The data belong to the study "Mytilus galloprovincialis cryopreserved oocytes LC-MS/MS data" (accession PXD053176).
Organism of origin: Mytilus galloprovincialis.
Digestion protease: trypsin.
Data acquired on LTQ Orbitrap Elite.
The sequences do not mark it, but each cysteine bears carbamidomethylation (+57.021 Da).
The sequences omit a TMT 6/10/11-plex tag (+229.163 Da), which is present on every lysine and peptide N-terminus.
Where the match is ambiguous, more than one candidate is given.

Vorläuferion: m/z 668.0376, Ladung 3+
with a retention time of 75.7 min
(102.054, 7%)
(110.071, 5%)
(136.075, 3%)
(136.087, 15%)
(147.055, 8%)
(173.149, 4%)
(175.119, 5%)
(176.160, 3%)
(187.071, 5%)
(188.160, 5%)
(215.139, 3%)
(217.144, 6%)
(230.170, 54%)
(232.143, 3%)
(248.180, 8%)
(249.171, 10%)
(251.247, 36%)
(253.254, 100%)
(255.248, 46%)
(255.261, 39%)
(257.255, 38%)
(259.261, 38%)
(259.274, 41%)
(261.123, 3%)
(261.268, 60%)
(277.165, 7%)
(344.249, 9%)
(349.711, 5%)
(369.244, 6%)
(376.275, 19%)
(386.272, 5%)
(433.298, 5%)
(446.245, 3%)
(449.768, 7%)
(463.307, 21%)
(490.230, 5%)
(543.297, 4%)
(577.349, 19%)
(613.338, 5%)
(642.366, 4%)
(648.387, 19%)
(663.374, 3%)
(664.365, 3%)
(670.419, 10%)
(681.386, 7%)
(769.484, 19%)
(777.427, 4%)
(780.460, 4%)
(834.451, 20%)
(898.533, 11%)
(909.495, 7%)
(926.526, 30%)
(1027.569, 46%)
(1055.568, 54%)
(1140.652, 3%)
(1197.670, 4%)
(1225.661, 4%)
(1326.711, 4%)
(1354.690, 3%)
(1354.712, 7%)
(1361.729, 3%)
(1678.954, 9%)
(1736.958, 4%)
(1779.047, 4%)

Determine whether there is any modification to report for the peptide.
The answer is no.

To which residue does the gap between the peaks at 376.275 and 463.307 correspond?
Delta = 87.032; match: serine (S) (residue mass 87.032).

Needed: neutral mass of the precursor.
Subtract 1.00728 from the m/z and multiply the result by 3: 2001.091 Da.

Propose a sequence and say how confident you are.
1) RPQSVEEIGEANSK (0.99)

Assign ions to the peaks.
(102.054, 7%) [imm. E]
(110.071, 5%) [n/a]
(136.075, 3%) [n/a]
(136.087, 15%) [n/a]
(147.055, 8%) [n/a]
(173.149, 4%) [n/a]
(175.119, 5%) [n/a]
(176.160, 3%) [n/a]
(187.071, 5%) [n/a]
(188.160, 5%) [n/a]
(215.139, 3%) [n/a]
(217.144, 6%) [n/a]
(230.170, 54%) [cleaved tag]
(232.143, 3%) [n/a]
(248.180, 8%) [n/a]
(249.171, 10%) [n/a]
(251.247, 36%) [n/a]
(253.254, 100%) [n/a]
(255.248, 46%) [n/a]
(255.261, 39%) [n/a]
(257.255, 38%) [n/a]
(259.261, 38%) [n/a]
(259.274, 41%) [n/a]
(261.123, 3%) [n/a]
(261.268, 60%) [n/a]
(277.165, 7%) [n/a]
(344.249, 9%) [n/a]
(349.711, 5%) [b4++]
(369.244, 6%) [n/a]
(376.275, 19%) [y1]
(386.272, 5%) [b1]
(433.298, 5%) [n/a]
(446.245, 3%) [n/a]
(449.768, 7%) [n/a]
(463.307, 21%) [y2]
(490.230, 5%) [n/a]
(543.297, 4%) [n/a]
(577.349, 19%) [y3]
(613.338, 5%) [b9++]
(642.366, 4%) [n/a]
(648.387, 19%) [y4]
(663.374, 3%) [n/a]
(664.365, 3%) [n/a]
(670.419, 10%) [n/a]
(681.386, 7%) [b4-NH3]
(769.484, 19%) [n/a]
(777.427, 4%) [y5]
(780.460, 4%) [b5-NH3]
(834.451, 20%) [y6]
(898.533, 11%) [a6]
(909.495, 7%) [b6-NH3]
(926.526, 30%) [b6]
(1027.569, 46%) [a7]
(1055.568, 54%) [b7]
(1140.652, 3%) [n/a]
(1197.670, 4%) [a9]
(1225.661, 4%) [b9]
(1326.711, 4%) [n/a]
(1354.690, 3%) [n/a]
(1354.712, 7%) [b10]
(1361.729, 3%) [n/a]
(1678.954, 9%) [n/a]
(1736.958, 4%) [n/a]
(1779.047, 4%) [n/a]

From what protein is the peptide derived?
Cytoplasmic dynein 2 heavy chain 1 (MGAL_10B034164, A0A8B6GUP3), residues 401 to 414.

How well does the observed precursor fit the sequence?
With a calculated m/z of 668.0372, the error comes to +0.7 ppm.

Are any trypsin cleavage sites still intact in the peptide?
There are none.

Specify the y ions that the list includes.
y1, y2, y3, y4, y5 and y6.